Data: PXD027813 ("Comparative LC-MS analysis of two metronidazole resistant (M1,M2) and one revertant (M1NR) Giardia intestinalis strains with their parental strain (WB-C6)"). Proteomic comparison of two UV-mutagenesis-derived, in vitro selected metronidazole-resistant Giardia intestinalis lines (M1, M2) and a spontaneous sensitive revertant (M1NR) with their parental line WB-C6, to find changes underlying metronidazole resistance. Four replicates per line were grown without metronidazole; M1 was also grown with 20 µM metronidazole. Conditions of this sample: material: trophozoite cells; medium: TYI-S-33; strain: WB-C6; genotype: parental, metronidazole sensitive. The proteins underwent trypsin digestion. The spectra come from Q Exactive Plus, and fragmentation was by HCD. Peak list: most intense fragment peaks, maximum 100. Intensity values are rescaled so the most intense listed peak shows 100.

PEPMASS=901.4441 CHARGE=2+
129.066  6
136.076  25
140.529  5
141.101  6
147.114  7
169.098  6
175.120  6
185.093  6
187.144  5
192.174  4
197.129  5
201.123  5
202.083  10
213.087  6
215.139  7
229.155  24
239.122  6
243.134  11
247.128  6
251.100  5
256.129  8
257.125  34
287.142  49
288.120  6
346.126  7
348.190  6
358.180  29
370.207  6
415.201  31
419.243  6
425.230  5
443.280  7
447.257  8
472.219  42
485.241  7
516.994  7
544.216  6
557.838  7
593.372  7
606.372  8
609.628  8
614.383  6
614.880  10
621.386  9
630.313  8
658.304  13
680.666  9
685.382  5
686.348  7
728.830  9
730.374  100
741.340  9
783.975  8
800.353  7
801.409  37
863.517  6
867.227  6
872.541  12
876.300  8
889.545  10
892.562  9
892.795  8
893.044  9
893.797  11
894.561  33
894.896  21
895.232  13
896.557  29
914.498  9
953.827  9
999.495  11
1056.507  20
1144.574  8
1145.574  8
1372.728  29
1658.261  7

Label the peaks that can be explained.
147.11 is y1 +K; 348.19 is y3 +NS; 447.26 is y4 +V; 730.37 is y7 +PAD; 801.41 is y8 +A; 914.50 is y9 +L; 1144.57 is y11 +TE; 287.14 is b2 +(ac)-ML; 358.18 is b3 +A; 415.20 is b4 +G; 472.22 is b5 +G; 658.30 is b6 +W; 741.34 is b7-18; 1145.57 is y11 M+1

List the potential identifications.
#1 (ac)-MLAGGWTELAPADVNSK - 99%

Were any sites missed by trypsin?
No, none.

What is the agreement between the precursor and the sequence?
Since the calculated m/z is 901.4431, the error works out to +1.1 ppm.